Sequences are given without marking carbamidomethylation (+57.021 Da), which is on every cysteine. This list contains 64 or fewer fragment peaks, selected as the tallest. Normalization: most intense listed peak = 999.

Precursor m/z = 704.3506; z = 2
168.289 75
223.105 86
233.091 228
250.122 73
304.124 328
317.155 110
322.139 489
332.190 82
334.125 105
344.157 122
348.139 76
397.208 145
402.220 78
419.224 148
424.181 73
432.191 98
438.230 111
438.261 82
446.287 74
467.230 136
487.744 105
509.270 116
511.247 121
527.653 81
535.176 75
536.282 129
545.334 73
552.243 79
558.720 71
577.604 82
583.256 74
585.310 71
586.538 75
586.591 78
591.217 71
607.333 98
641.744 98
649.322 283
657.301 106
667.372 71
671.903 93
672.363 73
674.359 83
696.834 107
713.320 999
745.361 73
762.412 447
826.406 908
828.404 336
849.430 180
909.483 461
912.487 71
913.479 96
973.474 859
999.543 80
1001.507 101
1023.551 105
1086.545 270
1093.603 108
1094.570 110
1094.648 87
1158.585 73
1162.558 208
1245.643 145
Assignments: a2 at 223.105 | b2-H2O at 233.091 | b3-H2O at 304.124 | b3 at 322.139 | int(SALF) at 419.224 | y4 at 438.230 | y5 at 509.270 | y7-CH4SO at 649.322 | y7 at 713.320 | y8-CH4SO at 762.412 | y8 at 826.406 | y9 at 973.474 | y10 at 1086.545
Potential peptides:
1. YSALFLGM[+15.9949]AYGAK - high
PTMs: oxidation on M8; Formula: C66H98N14O18S; Monoisotopic mass: 1406.6904 Da; Matched intensity: 49%; Cleavages seen: 6 of 12; Measured neutral mass: 1406.687 Da; Order taken from the database: Y1-A3, G7-M8, Y10-K13

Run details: Source organism: Bos taurus. Embryo pools lysed, reduced, alkylated and Trypsin/LysC digested with PreOmics iST kit; one embryo-equivalent (~300 ng) on Aurora C18 nanoLC column, 120 min gradient, timsTOF Pro DDA-PASEF; spectral counting quantification. Conditions of this sample: strain: Holstein (donor dams); material: pooled embryos; setting: developed in vivo; time: blastocyst. Proteolysis was carried out with trypsin. Spectra from timsTOF Pro.